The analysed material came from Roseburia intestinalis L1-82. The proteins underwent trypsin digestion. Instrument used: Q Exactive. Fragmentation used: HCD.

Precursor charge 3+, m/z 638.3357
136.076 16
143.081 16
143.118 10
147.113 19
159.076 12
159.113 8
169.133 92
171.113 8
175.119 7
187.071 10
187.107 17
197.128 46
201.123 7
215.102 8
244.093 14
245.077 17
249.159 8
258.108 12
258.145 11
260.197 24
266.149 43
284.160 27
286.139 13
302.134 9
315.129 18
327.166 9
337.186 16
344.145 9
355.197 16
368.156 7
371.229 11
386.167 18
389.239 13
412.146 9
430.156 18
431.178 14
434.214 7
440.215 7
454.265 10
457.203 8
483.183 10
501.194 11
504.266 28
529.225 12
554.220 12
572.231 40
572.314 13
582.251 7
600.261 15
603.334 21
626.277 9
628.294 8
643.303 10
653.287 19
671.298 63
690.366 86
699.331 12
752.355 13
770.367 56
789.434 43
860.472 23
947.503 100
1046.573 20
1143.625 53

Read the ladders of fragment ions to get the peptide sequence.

For the precursor at m/z 638.3357 in charge state 3+, the neutral mass is 1911.985 Da.

y series, C-terminal residue first, counted from water plus a proton (19.018):
y1 147.113: +128.095 = K
y2 260.197: +113.084 = L/I
y3 389.239: +129.042 = E
y4 504.266: +115.027 = D
y5 603.334: +99.068 = V
y6 690.366: +87.032 = S
y7 789.434: +99.068 = V
y8 860.472: +71.038 = A
y9 947.503: +87.031 = S
y10 1046.573: +99.070 = V
y11 1143.625: +97.052 = P
What is left from the last y ion to MH+: 769.37 = a gap, left open

b ladder, read from the N-terminal end, beginning with a proton (1.007):
b2 143.081: +142.074 = perhaps A + A
b? 386.167: +243.086 = a mass that would fit D + Q, or E + N, or G + W
b? 457.203: +71.036 = A
b? 572.231: +115.028 = D
b? 671.298: +99.067 = V
b? 770.367: +99.069 = V

So far the sequence reads [142.074][243.086]ADVVPVSAVSVDELK, with masses in place of the unread parts. Read L as L or I.

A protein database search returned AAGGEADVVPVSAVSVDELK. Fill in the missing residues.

AA weighs 142.074, for the gap of 142.074.
GGE weighs 243.086, for the gap of 243.086.
Whole peptide: calculated 1911.979 Da, measured 1911.985.

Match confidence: 0.99
Assignments: 947.503 = y9, 169.133 = int. VP-CO, 690.366 = y6, 671.298 = b8, 770.367 = b9, 1143.625 = y11, 197.128 = int. VP, 789.434 = y7, 266.149 = int. PVS-H2O, 572.231 = b7, 504.266 = y4, 284.160 = int. PVS, 260.197 = y2, 860.472 = y8, 603.334 = y5, 1046.573 = y10, 653.287 = b8-H2O, 147.113 = y1, 386.167 = b5, 315.129 = int. AGGE, 245.077 = int. DE, 187.107 = int. VS, 143.081 = b2, 355.197 = int. PVSA, 431.178 = int. SVDE, 244.093 = int. GGE, 572.314 = y11(2+), 286.139 = int. ADV, 389.239 = y3, 752.355 = b9-H2O, 554.220 = b7-H2O, 159.076 = int. SA, 258.108 = int. GEA, 371.229 = y3-H2O, 258.145 = int. VSA, 643.303 = a8, 454.265 = int. PVSAV, 187.071 = int. GE, 143.118 = int. AV-CO, 302.134 = int. SVD, 344.145 = int. VDE, 215.102 = int. DV, 457.203 = b6, 159.113 = int. VS-CO, 171.113 = int. AV, 368.156 = b5-H2O